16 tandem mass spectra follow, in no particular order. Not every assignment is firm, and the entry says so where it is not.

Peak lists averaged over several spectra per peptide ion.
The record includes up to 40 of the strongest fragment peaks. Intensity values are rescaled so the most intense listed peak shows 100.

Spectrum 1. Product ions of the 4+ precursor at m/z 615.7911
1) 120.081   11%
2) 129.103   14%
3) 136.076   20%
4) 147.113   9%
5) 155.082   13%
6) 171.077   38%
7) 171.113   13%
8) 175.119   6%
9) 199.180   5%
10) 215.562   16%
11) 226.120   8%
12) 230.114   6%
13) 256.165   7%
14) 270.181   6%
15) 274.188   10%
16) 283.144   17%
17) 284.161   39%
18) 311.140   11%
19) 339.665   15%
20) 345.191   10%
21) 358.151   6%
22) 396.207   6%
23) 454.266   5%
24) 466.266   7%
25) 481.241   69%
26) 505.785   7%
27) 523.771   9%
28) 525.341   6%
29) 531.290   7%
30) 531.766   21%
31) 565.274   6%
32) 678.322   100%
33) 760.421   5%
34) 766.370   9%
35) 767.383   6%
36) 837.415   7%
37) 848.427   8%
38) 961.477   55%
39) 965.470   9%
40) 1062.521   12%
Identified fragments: 175.119 y1 +R | 274.188 y2 +V | 531.290 y5 +AAD | 965.470 b18^2 | 767.383 y15-NH3^2 | 136.076 immonium Y
Putative IDs:
  KGSYSHYSDYSDGAGLQLAADVR | about even, 60%
  another sequence or form | about even, 40%

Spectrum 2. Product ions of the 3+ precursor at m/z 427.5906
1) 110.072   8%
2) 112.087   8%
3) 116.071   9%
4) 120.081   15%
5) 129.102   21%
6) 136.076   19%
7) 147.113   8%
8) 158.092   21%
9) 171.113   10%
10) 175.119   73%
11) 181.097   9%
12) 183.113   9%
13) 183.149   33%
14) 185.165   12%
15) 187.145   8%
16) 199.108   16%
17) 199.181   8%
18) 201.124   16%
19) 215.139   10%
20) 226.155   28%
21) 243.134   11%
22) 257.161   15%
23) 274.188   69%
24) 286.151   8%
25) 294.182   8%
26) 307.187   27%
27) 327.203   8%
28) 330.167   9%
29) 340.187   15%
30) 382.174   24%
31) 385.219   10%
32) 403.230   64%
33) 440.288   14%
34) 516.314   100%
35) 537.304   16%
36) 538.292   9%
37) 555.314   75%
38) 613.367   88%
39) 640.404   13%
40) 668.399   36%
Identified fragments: 175.119 y1 +R | 274.188 y2 +V | 403.230 y3 +E | 516.314 y4 +L | 613.367 y5 +P | 307.187 y5^2 | 226.155 b2 +KP | 327.203 b3 +T | 440.288 b4 +L | 555.314 b5 +D | 668.399 b6 +L | 158.092 y1-NH3 | 257.161 y2-NH3 | 385.219 y3-H2O | 537.304 b5-H2O | 538.292 b5-NH3 | 640.404 a6 | 171.113 internal PT-CO | 181.097 internal PT-H2O | 187.145 internal TL-CO | 199.108 internal PT | 215.139 internal TL | 243.134 internal LE | 330.167 internal TLD | 340.187 internal PLE | 112.087 immonium R-NH3
Putative IDs:
  KPTLDLPLEVR | almost certain, 99%
Explained intensity: 80% | Cleavages seen: 9 of 10 | Protein match: Hexose-6-phosphate:phosphate antiporter (uhpT, P0AGC0)

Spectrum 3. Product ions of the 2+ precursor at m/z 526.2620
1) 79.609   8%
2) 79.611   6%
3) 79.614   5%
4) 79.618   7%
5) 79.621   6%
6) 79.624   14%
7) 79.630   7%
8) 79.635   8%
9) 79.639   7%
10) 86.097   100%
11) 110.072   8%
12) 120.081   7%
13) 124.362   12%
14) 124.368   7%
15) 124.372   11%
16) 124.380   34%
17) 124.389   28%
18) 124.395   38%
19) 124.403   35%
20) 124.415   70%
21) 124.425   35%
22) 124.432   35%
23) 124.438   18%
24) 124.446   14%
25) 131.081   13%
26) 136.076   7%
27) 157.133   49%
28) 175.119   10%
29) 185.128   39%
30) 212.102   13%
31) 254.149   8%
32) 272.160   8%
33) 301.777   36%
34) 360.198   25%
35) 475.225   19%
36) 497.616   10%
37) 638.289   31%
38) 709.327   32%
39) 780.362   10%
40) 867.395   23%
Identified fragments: 175.119 y1 +R | 360.198 y3 +QG | 475.225 y4 +D | 638.289 y5 +Y | 709.327 y6 +A | 780.362 y7 +A | 867.395 y8 +S | 185.128 b2 +LA | 272.160 b3 +S | 254.149 b3-H2O | 157.133 a2 | 86.097 immonium L/I | 136.076 immonium Y
Putative IDs:
  LASAAYDQGR | almost certain, 99%
Explained intensity: 42% | Cleavages seen: 7 of 9 | Protein match: Soluble pyridine nucleotide transhydrogenase (sthA, P27306)

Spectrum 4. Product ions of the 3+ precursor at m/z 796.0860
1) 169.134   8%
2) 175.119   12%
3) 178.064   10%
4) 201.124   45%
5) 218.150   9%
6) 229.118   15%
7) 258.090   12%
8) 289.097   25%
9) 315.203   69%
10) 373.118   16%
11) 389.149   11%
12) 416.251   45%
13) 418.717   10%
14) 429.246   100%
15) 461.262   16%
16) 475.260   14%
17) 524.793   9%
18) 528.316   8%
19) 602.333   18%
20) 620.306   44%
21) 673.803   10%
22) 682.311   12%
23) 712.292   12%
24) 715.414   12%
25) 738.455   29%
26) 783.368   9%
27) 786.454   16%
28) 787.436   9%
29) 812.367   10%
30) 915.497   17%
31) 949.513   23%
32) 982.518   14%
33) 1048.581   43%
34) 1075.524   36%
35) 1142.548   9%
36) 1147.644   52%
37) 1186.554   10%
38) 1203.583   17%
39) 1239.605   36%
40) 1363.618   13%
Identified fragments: 429.246 y4 | 528.316 y5 +V | 738.455 y7 +PL | 982.518 y9 +DE | 1142.548 y10 +C(+57.02) | 1239.605 y11 +P | 620.306 y11^2 | 418.717 b8^2 | 949.513 b9 +I | 475.260 b9^2 | 1048.581 b10 +V | 524.793 b10^2 | 1147.644 b11 +V | 258.090 internal PC(+57.02) | 373.118 internal PC(+57.02)D | 712.292 internal PC(+57.02)DEPL
Putative IDs:
  LGPQTTHTIVVPC(+57.02)DEPLVPGQK | highly likely, 90%
Explained intensity: 49% | Cleavages seen: 9 of 21 | Protein match: Protein RseC (rseC, P46187)

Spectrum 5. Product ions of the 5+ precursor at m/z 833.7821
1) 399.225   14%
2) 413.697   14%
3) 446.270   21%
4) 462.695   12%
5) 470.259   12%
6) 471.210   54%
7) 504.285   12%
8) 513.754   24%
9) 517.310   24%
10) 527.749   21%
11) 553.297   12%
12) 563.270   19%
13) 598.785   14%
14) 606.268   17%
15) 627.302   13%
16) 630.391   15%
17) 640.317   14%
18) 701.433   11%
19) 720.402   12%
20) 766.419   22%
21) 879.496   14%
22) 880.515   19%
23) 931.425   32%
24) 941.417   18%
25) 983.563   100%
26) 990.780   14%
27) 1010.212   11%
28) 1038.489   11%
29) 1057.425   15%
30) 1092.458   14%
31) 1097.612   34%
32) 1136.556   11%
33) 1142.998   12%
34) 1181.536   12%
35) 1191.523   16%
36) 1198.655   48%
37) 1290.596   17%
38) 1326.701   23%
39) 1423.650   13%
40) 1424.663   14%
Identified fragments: 640.317 b5 | 413.697 b7^2 +AD | 941.417 b8 +D | 471.210 b8^2 | 527.749 b9^2 +I | 563.270 b10^2 +A | 598.785 b11^2 +A | 1142.998 b20^2 | 462.695 b8-NH3^2
Putative IDs:
  KPNYHADDIAAAC(+57.02)DTLHEFDLPEHLVVDFSHGN(+0.98)C(+57.02)QK | about even, 55%
  another sequence or form | about even, 45%

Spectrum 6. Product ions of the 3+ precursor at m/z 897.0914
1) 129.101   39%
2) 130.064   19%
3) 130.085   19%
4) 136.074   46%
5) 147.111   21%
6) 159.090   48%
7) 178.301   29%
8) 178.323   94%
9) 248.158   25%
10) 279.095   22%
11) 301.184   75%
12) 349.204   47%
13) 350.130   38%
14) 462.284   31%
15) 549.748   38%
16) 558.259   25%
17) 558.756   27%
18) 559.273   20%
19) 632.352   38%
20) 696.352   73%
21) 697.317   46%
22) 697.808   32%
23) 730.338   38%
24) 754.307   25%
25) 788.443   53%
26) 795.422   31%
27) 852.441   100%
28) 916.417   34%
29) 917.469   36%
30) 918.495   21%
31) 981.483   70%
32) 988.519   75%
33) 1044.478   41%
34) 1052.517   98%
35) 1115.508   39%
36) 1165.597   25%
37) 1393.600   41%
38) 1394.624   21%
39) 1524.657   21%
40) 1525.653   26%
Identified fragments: 147.111 y1 +K | 248.158 y2 +T | 349.204 y3 +T | 462.284 y4 +I | 696.352 y6 +SM(+15.99) | 795.422 y7 +V | 852.441 y8 +G | 981.483 y9 +E | 1052.517 y10 +A | 1165.597 y11 +I | 559.273 b5 | 730.338 b7 +GN | 916.417 b8 +W | 1044.478 b9 +Q | 1115.508 b10 +A | 558.259 b10^2 | 1393.600 b12 +YD | 129.101 y1-H2O | 130.085 y1-NH3 | 632.352 y6-CH4SO | 788.443 y8-CH4SO | 988.519 y10-CH4SO | 1394.624 y13-NH3 | 549.748 b10-NH3^2 | 754.307 b13-NH3^2 | 279.095 internal YD | 350.130 internal AYD | 136.074 immonium Y | 159.090 immonium W | 558.756 b10^2 isotope
Putative IDs:
  KNSQTGNWQAYDMIAEGVSM(+15.99)ITTK | almost certain, 99%
Explained intensity: 76% | Cleavages seen: 16 of 23 | Protein match: Intermembrane phospholipid transport system binding protein MlaC (mlaC, P0ADV7)

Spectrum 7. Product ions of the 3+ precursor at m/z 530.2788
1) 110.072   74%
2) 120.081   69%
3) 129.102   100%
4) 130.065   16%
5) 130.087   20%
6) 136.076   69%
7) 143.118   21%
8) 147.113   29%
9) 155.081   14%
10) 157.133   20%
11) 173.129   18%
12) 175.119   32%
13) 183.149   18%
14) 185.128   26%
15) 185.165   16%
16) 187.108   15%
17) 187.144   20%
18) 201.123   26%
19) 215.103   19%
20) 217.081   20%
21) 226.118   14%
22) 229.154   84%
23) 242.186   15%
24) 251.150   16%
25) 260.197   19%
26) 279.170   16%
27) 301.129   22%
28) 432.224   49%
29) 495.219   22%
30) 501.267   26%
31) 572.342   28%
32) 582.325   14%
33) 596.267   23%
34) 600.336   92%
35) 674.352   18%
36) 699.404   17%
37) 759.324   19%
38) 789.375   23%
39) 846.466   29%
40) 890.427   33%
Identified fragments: 432.224 y3 +HYL | 674.352 y5 +EI | 789.375 y6 +D | 890.427 y7 +T | 501.267 b5 | 600.336 b6 +V | 699.404 b7 +V | 582.325 b6-H2O | 572.342 a6 | 495.219 internal DEIH | 110.072 immonium H | 136.076 immonium Y
Putative IDs:
  KVTDGVVTDEIHYL | highly likely, 90%
Explained intensity: 38% | Cleavages seen: 6 of 13 | Protein match: DNA-directed RNA polymerase subunit beta (rpoB, P0A8V2)

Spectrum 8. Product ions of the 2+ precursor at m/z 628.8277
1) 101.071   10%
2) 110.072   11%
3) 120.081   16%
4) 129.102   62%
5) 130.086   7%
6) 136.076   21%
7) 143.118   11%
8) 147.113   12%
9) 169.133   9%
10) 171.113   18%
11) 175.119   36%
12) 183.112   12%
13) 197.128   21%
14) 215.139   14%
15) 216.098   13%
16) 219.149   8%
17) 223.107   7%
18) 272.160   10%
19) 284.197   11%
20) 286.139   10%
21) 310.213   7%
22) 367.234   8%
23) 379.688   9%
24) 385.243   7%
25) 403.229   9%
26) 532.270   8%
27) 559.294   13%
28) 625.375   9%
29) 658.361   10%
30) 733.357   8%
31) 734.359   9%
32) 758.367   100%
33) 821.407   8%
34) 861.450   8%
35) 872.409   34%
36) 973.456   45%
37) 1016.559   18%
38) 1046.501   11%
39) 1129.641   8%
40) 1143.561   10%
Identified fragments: 175.119 y1 +R | 403.229 y3 +ID | 532.270 y4 +E | 758.367 y6 +PE | 379.688 y6^2 | 872.409 y7 +N | 973.456 y8 +T | 1143.561 y10 +GI | 171.113 b2 +LG | 284.197 b3 +I | 385.243 b4 +T | 367.234 b4-H2O | 143.118 a2 | 197.128 internal IT-H2O | 215.139 internal IT | 216.098 internal TN | 272.160 internal GIT
Putative IDs:
  LGITNPEEIDR | almost certain, 99%
Explained intensity: 55% | Cleavages seen: 8 of 10 | Protein match: UPF0325 protein YaeH (yaeH, P62768)

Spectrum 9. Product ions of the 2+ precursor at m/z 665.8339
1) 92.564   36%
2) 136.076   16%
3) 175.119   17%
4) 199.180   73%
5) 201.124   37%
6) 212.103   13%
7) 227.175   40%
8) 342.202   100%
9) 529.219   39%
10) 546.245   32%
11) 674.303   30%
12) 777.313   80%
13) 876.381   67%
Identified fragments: 175.119 y1 +R | 546.245 y4 +PNC(+57.02) | 674.303 y6 +GA | 777.313 y7 +C | 876.381 y8 +V | 227.175 b2 +LL | 342.202 b3 +D | 529.219 y4-NH3 | 199.180 a2 | 212.103 internal PN
Putative IDs:
  LLDIVCGAPNC(+57.02)R | almost certain, 99%
Explained intensity: 85% | Cleavages seen: 7 of 11 | Protein match: Phenylalanine--tRNA ligase beta subunit (pheT, P07395)

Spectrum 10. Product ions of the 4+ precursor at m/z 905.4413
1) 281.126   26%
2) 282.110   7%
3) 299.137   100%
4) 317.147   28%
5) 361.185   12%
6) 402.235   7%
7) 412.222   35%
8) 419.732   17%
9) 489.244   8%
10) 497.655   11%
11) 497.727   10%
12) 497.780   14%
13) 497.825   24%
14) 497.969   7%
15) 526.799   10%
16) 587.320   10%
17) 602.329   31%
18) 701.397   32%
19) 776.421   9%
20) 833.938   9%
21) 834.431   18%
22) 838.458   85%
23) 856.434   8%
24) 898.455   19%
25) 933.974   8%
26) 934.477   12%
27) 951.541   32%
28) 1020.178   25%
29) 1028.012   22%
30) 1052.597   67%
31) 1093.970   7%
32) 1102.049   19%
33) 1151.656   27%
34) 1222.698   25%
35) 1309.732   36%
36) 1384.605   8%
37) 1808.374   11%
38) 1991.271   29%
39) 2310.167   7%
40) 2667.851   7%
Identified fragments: 361.185 y3 +GER | 489.244 y4 +Q | 602.329 y5 +L | 701.397 y6 +V | 838.458 y7 +H | 419.732 y7^2 | 951.541 y8 +I | 1052.597 y9 +T | 526.799 y9^2 | 1151.656 y10 +V | 1222.698 y11 +A | 1309.732 y12 +S | 834.431 y15^2 +DN(+0.98)Q | 1102.049 y20^2
Putative IDs:
  KN(+0.98)TT(+79.97)IPTKHSQVFSTAEDN(+0.98)QSAVTIHVLQGER | less likely, 25%
  KN(+0.98)TTIPTKHS(+79.97)QVFSTAEDN(+0.98)QSAVTIHVLQGER | less likely, 20%
  KN(+0.98)T(+79.97)TIPTKHSQ(+0.98)VFSTAEDNQSAVTIHVLQGER | less likely, 15%
  KN(+0.98)T(+79.97)TIPTKHSQVFSTAEDN(+0.98)QSAVTIHVLQGER | less likely, 15%
  another sequence or form | less likely, 25%
Localization is not certain.

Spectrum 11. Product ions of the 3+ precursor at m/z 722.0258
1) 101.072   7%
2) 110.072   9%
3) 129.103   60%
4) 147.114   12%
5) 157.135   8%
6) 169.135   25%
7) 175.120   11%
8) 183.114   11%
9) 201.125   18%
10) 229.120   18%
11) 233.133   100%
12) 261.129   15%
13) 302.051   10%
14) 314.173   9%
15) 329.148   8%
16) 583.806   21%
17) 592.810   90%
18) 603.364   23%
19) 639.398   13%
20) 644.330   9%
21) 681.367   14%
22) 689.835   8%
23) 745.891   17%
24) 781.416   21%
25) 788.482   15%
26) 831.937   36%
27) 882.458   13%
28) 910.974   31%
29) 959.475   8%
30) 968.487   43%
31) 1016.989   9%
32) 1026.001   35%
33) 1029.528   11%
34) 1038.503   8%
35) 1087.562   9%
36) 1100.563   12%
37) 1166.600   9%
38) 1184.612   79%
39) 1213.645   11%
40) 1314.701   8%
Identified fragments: 175.120 y1 +R | 603.364 y5 | 788.482 y7 +GK | 681.367 y12^2 | 745.891 y13^2 +E | 781.416 y14^2 +A | 831.937 y15^2 +T | 882.458 y16^2 +T | 910.974 y17^2 +G | 968.487 y18^2 +D | 1026.001 y19^2 +D | 229.120 b2 +LD | 959.475 y18-H2O^2 | 1016.989 y19-H2O^2 | 201.125 a2
Putative IDs:
  LDDGTTAESTRNN(+0.98)GKPALFR | highly likely, 85%
  LDDGTTAESTRN(+0.98)NGKPALFR | less likely, 10%
Localization is not certain.
Explained intensity: 36% | Cleavages seen: 11 of 19 | Protein match: FKBP-type 16 kDa peptidyl-prolyl cis-trans isomerase (fkpB, P0AEM0)

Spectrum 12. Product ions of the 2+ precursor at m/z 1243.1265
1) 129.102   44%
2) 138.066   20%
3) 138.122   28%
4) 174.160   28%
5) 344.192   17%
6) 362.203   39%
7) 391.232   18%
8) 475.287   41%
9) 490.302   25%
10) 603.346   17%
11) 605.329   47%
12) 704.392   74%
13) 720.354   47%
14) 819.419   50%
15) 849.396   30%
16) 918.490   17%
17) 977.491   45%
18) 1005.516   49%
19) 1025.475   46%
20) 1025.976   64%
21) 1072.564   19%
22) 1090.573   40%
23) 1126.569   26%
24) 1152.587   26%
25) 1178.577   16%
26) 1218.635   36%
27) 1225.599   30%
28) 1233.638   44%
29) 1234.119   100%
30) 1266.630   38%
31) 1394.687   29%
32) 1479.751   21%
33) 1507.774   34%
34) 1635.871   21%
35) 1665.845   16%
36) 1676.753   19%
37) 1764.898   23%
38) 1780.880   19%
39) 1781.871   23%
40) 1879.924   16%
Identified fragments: 362.203 y3 +QSK | 475.287 y4 +L | 603.346 y5 +Q | 704.392 y6 +T | 819.419 y7 +D | 918.490 y8 +V | 1005.516 y9 +S | 1152.587 y10 +F | 391.232 b3 +KYV | 490.302 b4 +V | 605.329 b5 +D | 720.354 b6 +D | 849.396 b7 +E | 977.491 b8 +K | 1090.573 b9 +L | 1218.635 b10 +Q | 1781.871 b15 | 129.102 y1-H2O | 344.192 y3-H2O | 1072.564 b9-H2O | 1234.119 p-H2O^2
Putative IDs:
  KYVVDDEKLQN(+0.98)FSVDTQLQSK | almost certain, 99%
Explained intensity: 60% | Cleavages seen: 16 of 20 | Protein match: Ferrichrome outer membrane transporter/phage receptor (fhuA, P06971)

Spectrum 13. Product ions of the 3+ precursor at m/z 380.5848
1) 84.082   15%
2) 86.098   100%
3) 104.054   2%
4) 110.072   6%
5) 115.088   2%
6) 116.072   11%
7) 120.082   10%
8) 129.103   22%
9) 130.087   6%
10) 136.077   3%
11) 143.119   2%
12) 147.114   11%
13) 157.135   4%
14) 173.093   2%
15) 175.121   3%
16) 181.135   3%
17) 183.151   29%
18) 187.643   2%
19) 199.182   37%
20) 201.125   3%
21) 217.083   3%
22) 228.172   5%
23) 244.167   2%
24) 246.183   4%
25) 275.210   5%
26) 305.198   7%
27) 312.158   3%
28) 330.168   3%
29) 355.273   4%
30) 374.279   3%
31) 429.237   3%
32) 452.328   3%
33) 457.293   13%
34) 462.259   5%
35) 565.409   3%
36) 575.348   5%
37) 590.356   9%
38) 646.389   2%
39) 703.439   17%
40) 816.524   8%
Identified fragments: no assignments
Putative IDs: no confident match

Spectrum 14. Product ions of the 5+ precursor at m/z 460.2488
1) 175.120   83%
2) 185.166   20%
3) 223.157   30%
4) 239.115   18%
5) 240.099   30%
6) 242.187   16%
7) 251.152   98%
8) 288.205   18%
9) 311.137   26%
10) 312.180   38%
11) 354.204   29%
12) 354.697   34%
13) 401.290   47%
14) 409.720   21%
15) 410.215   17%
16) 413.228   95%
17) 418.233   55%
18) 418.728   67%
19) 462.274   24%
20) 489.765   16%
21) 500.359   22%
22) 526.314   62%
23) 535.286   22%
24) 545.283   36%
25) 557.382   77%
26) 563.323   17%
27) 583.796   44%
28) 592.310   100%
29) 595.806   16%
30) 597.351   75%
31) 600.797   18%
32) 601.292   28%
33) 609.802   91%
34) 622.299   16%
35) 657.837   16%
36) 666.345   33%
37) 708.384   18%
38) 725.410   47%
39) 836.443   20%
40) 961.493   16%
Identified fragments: 175.120 y1 +R | 312.180 y2 +H | 413.228 y3 +T | 526.314 y4 +L | 597.351 y5 +A | 725.410 y6 +Q | 242.187 b2 +KL | 462.274 b4 +GY | 563.323 b5 +T | 961.493 b8 +FNH | 545.283 b9^2 +Q | 609.802 b10^2 +E | 666.345 b11^2 +L | 708.384 b18^3 | 354.204 y6-H2O^2 | 354.697 y6-NH3^2 | 836.443 y7-NH3 | 418.233 y7-H2O^2 | 418.728 y7-NH3^2 | 600.797 b10-H2O^2 | 601.292 b10-NH3^2 | 657.837 b11-NH3^2 | 239.115 internal TH
Putative IDs:
  KLGYTFNHQELLQQALTHR | almost certain, 99%
Explained intensity: 60% | Cleavages seen: 13 of 18 | Protein match: Ribonuclease 3 (rnc, P0A7Y0)

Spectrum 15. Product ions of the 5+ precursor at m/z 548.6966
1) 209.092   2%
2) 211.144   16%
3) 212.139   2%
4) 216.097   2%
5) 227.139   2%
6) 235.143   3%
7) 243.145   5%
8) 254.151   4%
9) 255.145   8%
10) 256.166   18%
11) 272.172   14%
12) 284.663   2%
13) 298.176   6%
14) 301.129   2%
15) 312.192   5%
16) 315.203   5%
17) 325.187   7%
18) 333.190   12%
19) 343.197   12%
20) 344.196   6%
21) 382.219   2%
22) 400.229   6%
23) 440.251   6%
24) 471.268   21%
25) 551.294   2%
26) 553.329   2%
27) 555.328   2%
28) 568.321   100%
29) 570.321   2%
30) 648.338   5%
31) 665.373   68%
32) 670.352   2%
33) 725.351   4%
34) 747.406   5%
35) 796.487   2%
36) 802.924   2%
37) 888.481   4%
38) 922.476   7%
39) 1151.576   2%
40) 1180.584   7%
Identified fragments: 272.172 y2 +PR | 400.229 y3 +Q | 471.268 y4 +A | 568.321 y5 +P | 284.663 y5^2 | 665.373 y6 +P | 333.190 y6^2 | 922.476 y8 +EQ | 256.166 b3 +LAA | 343.197 b4 +S | 440.251 b5 +P | 553.329 b6 +L | 255.145 y2-NH3 | 382.219 y3-H2O | 551.294 y5-NH3 | 325.187 b4-H2O | 315.203 a4 | 211.144 internal PL | 216.097 internal TN | 243.145 internal NK | 298.176 internal SPL | 312.192 internal PLT | 344.196 internal TNK
Putative IDs:
  LAASPLTNKPQTPSRPASEQPPAQPR | highly likely, 90%
Explained intensity: 87% | Cleavages seen: 10 of 25 | Protein match: Methyl-accepting chemotaxis protein II (tar, P07017)

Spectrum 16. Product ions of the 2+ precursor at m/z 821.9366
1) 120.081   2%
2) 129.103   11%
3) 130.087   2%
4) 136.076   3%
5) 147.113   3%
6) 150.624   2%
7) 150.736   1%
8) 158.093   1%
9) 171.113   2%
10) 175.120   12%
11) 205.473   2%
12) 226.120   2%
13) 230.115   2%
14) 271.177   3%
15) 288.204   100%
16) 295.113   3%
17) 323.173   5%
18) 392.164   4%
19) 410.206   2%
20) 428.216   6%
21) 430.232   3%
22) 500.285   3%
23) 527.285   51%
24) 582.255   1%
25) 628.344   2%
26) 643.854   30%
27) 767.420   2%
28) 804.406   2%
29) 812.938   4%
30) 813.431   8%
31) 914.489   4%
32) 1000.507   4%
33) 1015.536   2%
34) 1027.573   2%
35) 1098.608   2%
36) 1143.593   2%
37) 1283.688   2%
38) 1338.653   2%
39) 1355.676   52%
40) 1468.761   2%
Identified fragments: 175.120 y1 +R | 288.204 y2 +L | 500.285 y4 +PD | 628.344 y5 +Q | 643.854 y11^2 | 171.113 b2 +LG | 1015.536 b10 | 1143.593 b11 +Q | 1355.676 b13 +PD | 1468.761 b14 +L | 158.093 y1-NH3 | 271.177 y2-NH3 | 767.420 y6-NH3 | 914.489 y7-NH3 | 1027.573 y8-NH3 | 1098.608 y9-NH3 | 582.255 b7-NH3 | 1338.653 b13-NH3 | 812.938 p-H2O^2 | 813.431 p-NH3^2 | 226.120 internal QP | 120.081 immonium F
Putative IDs:
  LGADGNALFRQPDLR | highly likely, 90%
Explained intensity: 69% | Cleavages seen: 6 of 14 | Protein match: Succinate--CoA ligase [ADP-forming] subunit beta (sucC, P0A836)

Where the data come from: Organism: Escherichia coli. The spectra were recorded with HCD fragmentation.